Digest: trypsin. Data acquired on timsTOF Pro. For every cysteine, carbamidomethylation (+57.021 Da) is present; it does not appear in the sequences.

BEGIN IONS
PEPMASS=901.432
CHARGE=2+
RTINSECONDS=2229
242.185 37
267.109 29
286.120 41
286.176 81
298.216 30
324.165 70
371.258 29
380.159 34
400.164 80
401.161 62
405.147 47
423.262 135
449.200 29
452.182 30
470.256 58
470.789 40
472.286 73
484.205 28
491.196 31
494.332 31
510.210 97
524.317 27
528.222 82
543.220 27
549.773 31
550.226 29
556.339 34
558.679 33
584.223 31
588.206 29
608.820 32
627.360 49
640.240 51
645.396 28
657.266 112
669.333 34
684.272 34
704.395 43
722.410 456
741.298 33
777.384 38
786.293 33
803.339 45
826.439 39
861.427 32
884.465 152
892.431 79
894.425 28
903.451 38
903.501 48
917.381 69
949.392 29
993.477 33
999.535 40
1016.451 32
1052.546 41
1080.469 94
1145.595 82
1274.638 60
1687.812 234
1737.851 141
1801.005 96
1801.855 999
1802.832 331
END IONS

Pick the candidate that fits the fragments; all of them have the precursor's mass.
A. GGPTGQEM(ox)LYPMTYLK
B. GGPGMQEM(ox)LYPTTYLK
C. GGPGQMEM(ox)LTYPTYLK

Option: B; peptide: GGPGMQEM(ox)LYPTTYLK. The b and y ion matches total 3 for A, 11 for B and 8 for C.

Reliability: very strong
Peaks accounted for: 242.19: y2-H2O | 400.16: b5 | 405.15: int(QEM(ox)) | 423.26: y3 | 510.21: b6-H2O | 524.32: y4 | 528.22: b6 | 640.24: b7-NH3 | 657.27: b7 | 704.40: y6-H2O | 722.41: y6 | 786.29: b8-H2O | 892.43: precursor-H2O++ | 917.38: b9 | 1016.45: b10-CH4SO | 1080.47: b10 | 1145.60: y9 | 1274.64: y10 | 1687.81: y14 | 1801.86: precursor